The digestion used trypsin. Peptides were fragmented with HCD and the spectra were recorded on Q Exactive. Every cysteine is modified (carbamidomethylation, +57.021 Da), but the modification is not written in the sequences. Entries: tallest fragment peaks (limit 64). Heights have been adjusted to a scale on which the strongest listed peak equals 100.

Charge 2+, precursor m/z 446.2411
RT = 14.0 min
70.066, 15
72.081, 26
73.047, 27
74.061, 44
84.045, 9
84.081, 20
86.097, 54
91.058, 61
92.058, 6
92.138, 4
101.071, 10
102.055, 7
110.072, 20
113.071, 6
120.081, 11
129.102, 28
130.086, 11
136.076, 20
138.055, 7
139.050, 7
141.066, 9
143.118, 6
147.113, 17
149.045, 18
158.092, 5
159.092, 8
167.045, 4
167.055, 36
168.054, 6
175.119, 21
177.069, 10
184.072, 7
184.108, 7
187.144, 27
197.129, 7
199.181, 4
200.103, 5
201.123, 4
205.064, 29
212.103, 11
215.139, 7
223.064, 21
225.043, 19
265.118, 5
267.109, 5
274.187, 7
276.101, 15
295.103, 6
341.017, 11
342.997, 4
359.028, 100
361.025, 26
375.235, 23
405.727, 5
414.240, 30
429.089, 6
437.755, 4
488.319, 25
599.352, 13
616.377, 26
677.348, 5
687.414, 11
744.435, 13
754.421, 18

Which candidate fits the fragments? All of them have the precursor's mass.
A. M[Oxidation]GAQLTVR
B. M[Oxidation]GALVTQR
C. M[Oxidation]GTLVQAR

A, that is, M[Oxidation]GAQLTVR.

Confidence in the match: 0.99
Fragment ions:
ion	m/z
Imm-V	72.081
Imm-T	74.061
Imm-Q-NH3	84.045
Imm-L/I	86.097
Imm-Q	101.071
b2-CH4SO	141.066
y1-NH3	158.092
y1	175.119
a2	177.069
b2	205.064
b3-CH4SO	212.103
y2	274.187
b3	276.101
y3	375.235
parent-CH4SO 2+	414.240
y4	488.319
y5-NH3	599.352
y5	616.377
y6	687.414
y7	744.435